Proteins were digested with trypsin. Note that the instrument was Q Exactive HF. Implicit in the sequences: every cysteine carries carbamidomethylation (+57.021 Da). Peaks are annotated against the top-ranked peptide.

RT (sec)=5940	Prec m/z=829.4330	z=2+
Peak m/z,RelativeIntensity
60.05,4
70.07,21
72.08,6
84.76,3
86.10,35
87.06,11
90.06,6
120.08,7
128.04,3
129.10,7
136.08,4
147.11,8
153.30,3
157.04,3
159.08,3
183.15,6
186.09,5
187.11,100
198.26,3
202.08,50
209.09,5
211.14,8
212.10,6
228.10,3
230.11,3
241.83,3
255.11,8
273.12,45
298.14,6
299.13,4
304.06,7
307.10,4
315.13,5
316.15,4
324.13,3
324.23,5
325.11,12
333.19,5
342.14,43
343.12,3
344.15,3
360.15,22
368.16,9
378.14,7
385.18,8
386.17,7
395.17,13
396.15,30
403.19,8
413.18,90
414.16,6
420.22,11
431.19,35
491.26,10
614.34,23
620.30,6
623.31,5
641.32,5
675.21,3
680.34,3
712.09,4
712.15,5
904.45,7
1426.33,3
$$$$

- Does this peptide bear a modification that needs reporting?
  No, none.

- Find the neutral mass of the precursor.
  The m/z less the proton mass (1.00728), all multiplied by 2, is 1656.851 Da.

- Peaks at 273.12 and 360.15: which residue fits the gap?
  That is a gap of 87.03, so it matches serine (S) (residue mass 87.03).

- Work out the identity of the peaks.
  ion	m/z
y1 +K	147.11
y2 +W	333.19
y3 +S	420.22
y4 +A	491.26
y5 +E	620.30
y8 +GNI	904.45
y11++ +PIL	614.34
b2 +SN	202.08
b3 +A	273.12
b4 +S	360.15
b5 +A	431.19
b7 +PI	641.32
y1-H2O	129.10
y3-NH3	403.19
b3-H2O	255.11
b4-H2O	342.14
b4-NH3	343.12
b5-H2O	413.18
b5-NH3	414.16
b7-H2O	623.31
a1	60.05
int. AS	159.08
int. PI-CO	183.15
int. NA	186.09
int. PI	211.14
int. ASA-H2O	212.10
int. ASA	230.11
int. PIL	324.23
int. NASA	344.15
Imm-P	70.07
Imm-L/I	86.10
Imm-N	87.06

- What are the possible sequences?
  1) SNASAPILGNIEASWK (99%)

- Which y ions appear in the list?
  y1, y2, y3, y4, y5, y8 and y11.

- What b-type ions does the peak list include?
  b2, b3, b4, b5 and b7.